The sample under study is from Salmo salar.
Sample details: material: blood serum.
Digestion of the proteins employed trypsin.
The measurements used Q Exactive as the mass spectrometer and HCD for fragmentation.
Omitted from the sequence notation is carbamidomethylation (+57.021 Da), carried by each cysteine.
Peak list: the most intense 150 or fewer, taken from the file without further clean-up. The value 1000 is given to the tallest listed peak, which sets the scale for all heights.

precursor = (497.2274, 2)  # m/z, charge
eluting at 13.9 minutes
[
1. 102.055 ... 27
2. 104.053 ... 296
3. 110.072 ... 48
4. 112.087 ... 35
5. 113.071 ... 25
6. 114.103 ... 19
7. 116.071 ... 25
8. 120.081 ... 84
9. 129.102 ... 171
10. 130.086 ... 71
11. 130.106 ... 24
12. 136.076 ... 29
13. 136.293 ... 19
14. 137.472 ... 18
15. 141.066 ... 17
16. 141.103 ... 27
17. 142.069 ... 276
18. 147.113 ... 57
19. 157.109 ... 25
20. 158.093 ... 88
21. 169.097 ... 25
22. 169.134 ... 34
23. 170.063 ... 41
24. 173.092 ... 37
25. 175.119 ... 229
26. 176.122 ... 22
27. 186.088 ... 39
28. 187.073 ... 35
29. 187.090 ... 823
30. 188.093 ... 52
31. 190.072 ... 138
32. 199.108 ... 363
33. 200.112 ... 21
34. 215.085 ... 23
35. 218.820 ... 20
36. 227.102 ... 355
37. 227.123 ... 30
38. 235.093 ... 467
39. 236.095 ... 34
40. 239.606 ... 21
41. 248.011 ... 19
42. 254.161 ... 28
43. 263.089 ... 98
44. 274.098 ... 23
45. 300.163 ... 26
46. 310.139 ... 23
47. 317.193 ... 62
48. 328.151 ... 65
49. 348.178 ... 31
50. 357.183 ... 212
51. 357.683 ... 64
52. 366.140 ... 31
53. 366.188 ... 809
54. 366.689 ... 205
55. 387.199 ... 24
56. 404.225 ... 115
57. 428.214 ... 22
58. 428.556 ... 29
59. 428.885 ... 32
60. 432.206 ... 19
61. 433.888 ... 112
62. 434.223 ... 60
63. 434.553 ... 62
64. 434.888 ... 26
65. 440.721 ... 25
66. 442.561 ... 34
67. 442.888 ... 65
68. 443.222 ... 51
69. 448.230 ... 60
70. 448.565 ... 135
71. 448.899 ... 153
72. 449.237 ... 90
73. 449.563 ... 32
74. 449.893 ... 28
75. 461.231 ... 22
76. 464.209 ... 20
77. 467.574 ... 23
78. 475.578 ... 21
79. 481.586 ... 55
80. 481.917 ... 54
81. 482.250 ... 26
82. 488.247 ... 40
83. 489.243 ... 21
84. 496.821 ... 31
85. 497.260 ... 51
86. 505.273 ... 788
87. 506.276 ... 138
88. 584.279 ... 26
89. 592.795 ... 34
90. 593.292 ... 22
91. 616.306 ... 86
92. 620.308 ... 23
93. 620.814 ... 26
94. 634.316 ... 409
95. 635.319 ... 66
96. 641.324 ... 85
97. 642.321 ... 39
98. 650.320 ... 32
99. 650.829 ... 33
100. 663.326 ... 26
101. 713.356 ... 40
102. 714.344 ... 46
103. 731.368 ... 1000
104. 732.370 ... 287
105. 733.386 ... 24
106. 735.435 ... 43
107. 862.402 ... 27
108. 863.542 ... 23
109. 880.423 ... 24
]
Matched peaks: 175.119 [y1+], 317.193 [y3+], 404.225 [y4+], 505.273 [y5+], 634.316 [y6+], 731.368 [y7+], 366.188 [y7++], 862.402 [y8+], 263.089 [b2+], 157.109 [y1-H2O+], 158.093 [y1-NH3+], 300.163 [y3-NH3+], 387.199 [y4-NH3+], 488.247 [y5-NH3+], 616.306 [y6-H2O+], 713.356 [y7-H2O+], 714.344 [y7-NH3+], 357.183 [y7-H2O++], 235.093 [a2+], 199.108 [int. PE-CO], 227.102 [int. PE], 310.139 [int. PET-H2O], 328.151 [int. PET], 102.055 [imm(E)], 104.053 [imm(M)], 112.087 [imm(R-NH3)], 176.122 [y1+ M+1], 200.112 [int. PE-CO M+1], 236.095 [a2+ M+1], 357.683 [y7-H2O++ M+1], 366.689 [y7++ M+1], 506.276 [y5+ M+1], 635.319 [y6+ M+1], 732.370 [y7+ M+1]
Proposed sequence: MMPETSAAR
Assignment confidence: confident
PTMs: none; Chemical formula: C39H68N12O14S2; Theoretical neutral mass: 992.4419 Da; Matched intensity: 61%; Bond coverage: 7 of 8; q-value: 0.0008; Taxon: Salmo salar; Observed mass: 992.440 Da; Termini: one end was not made by the enzyme; Residues whose order the peaks leave open: none